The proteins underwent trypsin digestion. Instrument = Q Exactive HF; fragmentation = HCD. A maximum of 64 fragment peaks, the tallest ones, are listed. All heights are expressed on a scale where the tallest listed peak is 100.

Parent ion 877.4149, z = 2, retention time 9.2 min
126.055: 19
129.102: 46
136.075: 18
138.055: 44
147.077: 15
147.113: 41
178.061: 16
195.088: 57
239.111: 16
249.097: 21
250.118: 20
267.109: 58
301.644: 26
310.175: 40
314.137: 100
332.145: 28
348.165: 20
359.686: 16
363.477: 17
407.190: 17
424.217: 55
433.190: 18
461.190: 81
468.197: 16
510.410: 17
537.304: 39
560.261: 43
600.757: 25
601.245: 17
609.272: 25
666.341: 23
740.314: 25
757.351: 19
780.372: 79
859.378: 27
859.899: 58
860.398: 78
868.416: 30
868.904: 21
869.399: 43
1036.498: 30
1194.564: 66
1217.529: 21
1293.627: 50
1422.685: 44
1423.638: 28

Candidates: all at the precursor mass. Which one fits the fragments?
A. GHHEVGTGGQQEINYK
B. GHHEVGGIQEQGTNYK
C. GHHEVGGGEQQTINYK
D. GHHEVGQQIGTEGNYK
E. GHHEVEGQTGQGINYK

A, i.e. GHHEVGTGGQQEINYK. Ion types: b and y; matched: 16 for A, 11 for B, 14 for C, 11 for D and 14 for E.

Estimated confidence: very strong, 99%
Fragment matches:
  314.14 b3-H2O
  461.19 b4
  780.37 y14 2+
  1194.56 y11
  267.11 internal-HE
  195.09 b2
  424.22 y3
  1293.63 y12
  129.10 y1-H2O
  1422.69 y13
  869.40 prec-NH3 2+ M+1
  560.26 b5
  147.11 y1
  310.18 y2
  537.30 y4
  1036.50 y9
  868.42 prec-H2O 2+
  332.15 b3
  609.27 b12 2+
  600.76 b12-NH3 2+
  666.34 y5
  1217.53 b12
  868.90 prec-NH3 2+
  249.10 internal-HE-H2O
  757.35 b8-H2O
  136.08 imm. Y
  433.19 a4
  407.19 y3-NH3
  239.11 internal-HE-CO